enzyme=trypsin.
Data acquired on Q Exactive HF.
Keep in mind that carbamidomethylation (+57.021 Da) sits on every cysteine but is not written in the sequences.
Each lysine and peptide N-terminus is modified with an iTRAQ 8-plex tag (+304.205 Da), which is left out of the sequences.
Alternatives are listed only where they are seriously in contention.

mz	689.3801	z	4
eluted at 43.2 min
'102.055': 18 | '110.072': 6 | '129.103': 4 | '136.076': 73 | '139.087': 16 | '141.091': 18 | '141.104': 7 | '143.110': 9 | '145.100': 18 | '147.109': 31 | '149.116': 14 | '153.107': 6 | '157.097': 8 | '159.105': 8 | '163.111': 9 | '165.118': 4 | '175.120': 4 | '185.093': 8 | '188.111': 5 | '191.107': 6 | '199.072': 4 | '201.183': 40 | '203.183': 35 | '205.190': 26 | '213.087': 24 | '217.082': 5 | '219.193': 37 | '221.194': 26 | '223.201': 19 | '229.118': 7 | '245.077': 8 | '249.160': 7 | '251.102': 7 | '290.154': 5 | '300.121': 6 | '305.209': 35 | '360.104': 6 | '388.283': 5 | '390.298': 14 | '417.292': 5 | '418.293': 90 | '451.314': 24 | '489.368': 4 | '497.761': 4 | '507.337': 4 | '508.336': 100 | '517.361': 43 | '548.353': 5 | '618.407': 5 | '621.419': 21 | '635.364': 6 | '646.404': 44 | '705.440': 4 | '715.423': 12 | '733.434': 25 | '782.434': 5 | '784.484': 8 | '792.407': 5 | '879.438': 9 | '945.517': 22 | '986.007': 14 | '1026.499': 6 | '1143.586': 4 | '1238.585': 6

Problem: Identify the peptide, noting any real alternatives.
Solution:
1. IVESPDFSKDEDYLGK | confident

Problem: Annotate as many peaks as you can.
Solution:
m/z 451.314: y1
m/z 508.336: y2
m/z 621.419: y3
m/z 784.484: y4
m/z 1143.586: y7
m/z 418.293: b1
m/z 517.361: b2
m/z 646.404: b3
m/z 733.434: b4
m/z 945.517: b6
m/z 986.007: b12^2+
m/z 715.423: b4-H2O
m/z 390.298: a1
m/z 489.368: a2
m/z 618.407: a3
m/z 705.440: a4
m/z 157.097: internal SP-CO
m/z 185.093: internal SP
m/z 199.072: internal ES-H2O
m/z 213.087: internal PD
m/z 217.082: internal ES
m/z 229.118: internal VE
m/z 245.077: internal DE
m/z 360.104: internal DED
m/z 635.364: internal SKD
m/z 782.434: internal DFSK
m/z 102.055: imm. E
m/z 136.076: imm. Y
m/z 305.209: whole tag